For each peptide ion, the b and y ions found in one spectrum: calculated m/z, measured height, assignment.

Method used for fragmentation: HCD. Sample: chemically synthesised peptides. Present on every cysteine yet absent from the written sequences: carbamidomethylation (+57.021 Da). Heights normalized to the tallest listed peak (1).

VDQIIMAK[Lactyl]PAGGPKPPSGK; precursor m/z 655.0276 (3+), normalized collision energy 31
Peak: 147.1128 / 0.53 y1
Peak: 204.1343 / 0.06 y2
Peak: 215.1026 / 0.17 b2
Peak: 291.1663 / 0.01 y3
Peak: 343.1612 / 1.00 b3
Peak: 388.2191 / 0.07 y4
Peak: 448.2534 / 0.02 y10^2
Peak: 456.2453 / 0.20 b4
Peak: 485.2718 / 0.23 y5
Peak: 496.7798 / 0.40 y11^2
Peak: 569.3293 / 0.10 b5
Peak: 596.8379 / 0.19 y12^2
Peak: 627.3315 / 0.13 b12^2
Peak: 632.3564 / 0.28 y13^2
Peak: 697.8766 / 0.35 y14^2
Peak: 700.3698 / 0.02 b6
Peak: 739.9054 / 0.05 b14^2
Peak: 754.4187 / 0.32 y15^2
Peak: 767.4410 / 0.03 y8
Peak: 810.9608 / 0.04 y16^2
Peak: 824.4625 / 0.14 y9
Peak: 874.9900 / 0.01 y17^2
Peak: 895.4996 / 0.06 y10
Peak: 932.5035 / 0.06 y18^2
Peak: 992.5524 / 1.00 y11
Peak: 1192.6685 / 0.02 y12
Peak: 1196.6344 / 0.02 b11
Peak: 1263.7056 / 0.03 y13

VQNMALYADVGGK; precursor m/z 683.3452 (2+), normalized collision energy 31
Peak: 147.1128 / 0.11 y1
Peak: 204.1343 / 0.13 y2
Peak: 228.1343 / 1.00 b2
Peak: 261.1557 / 0.33 y3
Peak: 342.1772 / 0.60 b3
Peak: 355.1794 / 0.04 y7^2
Peak: 360.2242 / 0.37 y4
Peak: 411.7214 / 0.01 y8^2
Peak: 473.2177 / 0.10 b4
Peak: 475.2511 / 0.31 y5
Peak: 544.2548 / 0.05 b5
Peak: 546.2882 / 0.38 y6
Peak: 657.3389 / 0.01 b6
Peak: 709.3515 / 0.42 y7
Peak: 822.4356 / 0.26 y8
Peak: 891.4393 / 0.01 b8
Peak: 893.4727 / 0.35 y9
Peak: 1024.5132 / 0.07 y10
Peak: 1105.5347 / 0.01 b10
Peak: 1138.5562 / 0.26 y11
Peak: 1266.6147 / 0.01 y12

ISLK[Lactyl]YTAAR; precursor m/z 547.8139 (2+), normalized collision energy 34
Peak: 175.1190 / 0.18 y1
Peak: 201.1234 / 0.21 b2
Peak: 246.1561 / 0.04 y2
Peak: 314.2074 / 0.12 b3
Peak: 317.1932 / 0.07 y3
Peak: 391.2138 / 0.15 y6^2
Peak: 418.2408 / 0.29 y4
Peak: 447.7558 / 0.06 y7^2
Peak: 491.2718 / 0.01 y8^2
Peak: 514.3235 / 0.02 b4
Peak: 581.3042 / 1.00 y5
Peak: 781.4203 / 0.70 y6
Peak: 849.4716 / 0.01 b7
Peak: 894.5043 / 0.43 y7
Peak: 981.5364 / 0.59 y8

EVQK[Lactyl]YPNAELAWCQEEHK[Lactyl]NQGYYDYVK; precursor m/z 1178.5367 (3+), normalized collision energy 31
Peak: 147.1128 / 0.18 y1
Peak: 229.1183 / 0.35 b2
Peak: 246.1812 / 0.30 y2
Peak: 279.1501 / 0.02 b4^2
Peak: 357.1768 / 0.96 b3
Peak: 409.2445 / 0.30 y3
Peak: 524.2715 / 0.28 y4
Peak: 557.2930 / 1.00 b4
Peak: 658.3301 / 0.03 b11^2
Peak: 675.3223 / 0.13 y10^2
Peak: 687.3348 / 0.19 y5
Peak: 720.3563 / 0.43 b5
Peak: 743.8517 / 0.05 y11^2
Peak: 850.3981 / 0.01 y6
Peak: 907.4196 / 0.35 y7
Peak: 931.4520 / 0.01 b7
Peak: 1002.4891 / 0.02 b8
Peak: 1035.4781 / 0.27 y8
Peak: 1092.9863 / 0.08 b17^2
Peak: 1109.9785 / 0.07 y16^2
Peak: 1149.5211 / 0.17 y9
Peak: 1193.0444 / 0.04 b18^2
Peak: 1202.0392 / 0.16 y18^2
Peak: 1244.6157 / 0.01 b10
Peak: 1250.0659 / 0.04 b19^2
Peak: 1314.0952 / 0.01 b20^2
Peak: 1349.6372 / 0.06 y10
Peak: 1486.6962 / 0.04 y11
Peak: 1615.7388 / 0.11 y12
Peak: 1872.8398 / 0.05 y14

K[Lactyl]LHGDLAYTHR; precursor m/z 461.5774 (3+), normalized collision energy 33
Peak: 156.5926 / 0.09 y2^2
Peak: 175.1190 / 0.58 y1
Peak: 207.1164 / 0.10 y3^2
Peak: 226.1368 / 0.03 b3^2
Peak: 288.6481 / 0.11 y4^2
Peak: 312.1610 / 0.27 b5^2
Peak: 312.1779 / 0.34 y2
Peak: 314.2074 / 0.05 b2
Peak: 324.1666 / 0.03 y5^2
Peak: 368.7030 / 0.03 b6^2
Peak: 380.7086 / 0.02 y6^2
Peak: 413.2256 / 0.96 y3
Peak: 451.2664 / 0.18 b3
Peak: 508.2878 / 0.06 b4
Peak: 535.2623 / 0.16 y9^2
Peak: 536.2771 / 0.04 b9^2
Peak: 576.2889 / 1.00 y4
Peak: 623.3148 / 0.79 b5
Peak: 647.3260 / 0.38 y5
Peak: 736.3988 / 0.59 b6
Peak: 760.4100 / 0.12 y6
Peak: 807.4359 / 0.41 b7
Peak: 875.4370 / 0.05 y7
Peak: 932.4584 / 0.15 y8

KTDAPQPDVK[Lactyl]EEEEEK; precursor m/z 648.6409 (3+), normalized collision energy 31
Peak: 147.1128 / 0.58 y1
Peak: 173.0921 / 0.04 b3^2
Peak: 230.1499 / 0.13 b2
Peak: 257.1370 / 0.16 b5^2
Peak: 276.1554 / 0.35 y2
Peak: 321.1663 / 0.04 b6^2
Peak: 345.1768 / 0.19 b3
Peak: 405.1980 / 0.20 y3
Peak: 416.2140 / 0.68 b4
Peak: 427.2061 / 0.06 b8^2
Peak: 476.7404 / 0.05 b9^2
Peak: 496.7246 / 0.15 y7^2
Peak: 513.2667 / 0.32 b5
Peak: 534.2406 / 0.58 y4
Peak: 546.2588 / 0.13 y8^2
Peak: 641.3197 / 1.00 b11^2
Peak: 641.3253 / 1.00 b6
Peak: 652.2986 / 0.76 y10^2
Peak: 663.2832 / 0.46 y5
Peak: 738.3781 / 0.03 b7
Peak: 770.3623 / 0.08 b13^2
Peak: 792.3257 / 0.72 y6
Peak: 853.4050 / 0.49 b8
Peak: 899.4049 / 0.04 b15^2
Peak: 952.4734 / 0.24 b9
Peak: 992.4418 / 0.60 y7
Peak: 1091.5103 / 0.28 y8
Peak: 1152.5895 / 0.04 b10
Peak: 1206.5372 / 0.07 y9
Peak: 1303.5900 / 0.46 y10

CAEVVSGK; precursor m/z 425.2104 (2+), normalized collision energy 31
Peak: 147.1128 / 1.00 y1
Peak: 195.6210 / 0.01 y4^2
Peak: 204.1343 / 0.28 y2
Peak: 232.0750 / 0.43 b2
Peak: 245.1552 / 0.04 y5^2
Peak: 291.1663 / 0.82 y3
Peak: 361.1176 / 0.35 b3
Peak: 390.2347 / 0.50 y4
Peak: 460.1860 / 0.09 b4
Peak: 489.3031 / 0.34 y5
Peak: 559.2545 / 0.09 b5
Peak: 618.3457 / 0.87 y6
Peak: 689.3828 / 0.37 y7
Peak: 703.3079 / 0.01 b7

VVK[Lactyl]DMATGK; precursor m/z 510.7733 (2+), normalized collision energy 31
Peak: 147.1128 / 0.29 y1
Peak: 199.1441 / 0.28 b2
Peak: 204.1343 / 0.12 y2
Peak: 305.1819 / 0.15 y3
Peak: 376.2191 / 0.14 y4
Peak: 399.2602 / 0.05 b3
Peak: 411.7049 / 0.14 y7^2
Peak: 461.2391 / 0.25 y8^2
Peak: 507.2596 / 0.21 y5
Peak: 514.2871 / 0.03 b4
Peak: 622.2865 / 0.44 y6
Peak: 645.3276 / 0.01 b5
Peak: 716.3647 / 0.01 b6
Peak: 822.4026 / 1.00 y7
Peak: 921.4710 / 0.19 y8